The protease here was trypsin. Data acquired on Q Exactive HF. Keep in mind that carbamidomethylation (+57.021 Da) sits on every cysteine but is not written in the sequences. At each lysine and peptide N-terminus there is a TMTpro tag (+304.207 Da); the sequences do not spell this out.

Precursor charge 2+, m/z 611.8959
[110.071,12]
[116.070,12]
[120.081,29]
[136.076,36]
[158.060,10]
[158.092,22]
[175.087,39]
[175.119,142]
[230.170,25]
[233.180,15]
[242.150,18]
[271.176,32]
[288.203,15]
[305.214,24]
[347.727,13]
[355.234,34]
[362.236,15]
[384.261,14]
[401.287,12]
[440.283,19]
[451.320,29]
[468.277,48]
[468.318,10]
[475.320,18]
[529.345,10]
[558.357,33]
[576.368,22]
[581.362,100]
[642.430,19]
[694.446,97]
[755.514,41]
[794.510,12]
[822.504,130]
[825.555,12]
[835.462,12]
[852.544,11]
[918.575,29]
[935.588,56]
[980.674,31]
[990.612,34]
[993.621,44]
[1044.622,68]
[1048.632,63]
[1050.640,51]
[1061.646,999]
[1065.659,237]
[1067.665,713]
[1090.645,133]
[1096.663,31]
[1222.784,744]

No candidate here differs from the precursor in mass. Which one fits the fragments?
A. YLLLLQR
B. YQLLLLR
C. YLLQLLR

Candidate C. Matched b and y ion counts: 7 for A, 7 for B and 11 for C.

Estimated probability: 0.99
Peaks accounted for:
mz,ion
175.119,y1
288.203,y2
401.287,y3
529.345,y4
642.430,y5
755.514,y6
468.277,b1
581.362,b2
694.446,b3
822.504,b4
935.588,b5
158.092,y1-NH3
271.176,y2-NH3
384.261,y3-NH3
440.283,a1
794.510,a4
1222.784,prec
136.076,imm(Y)
305.214,intact tag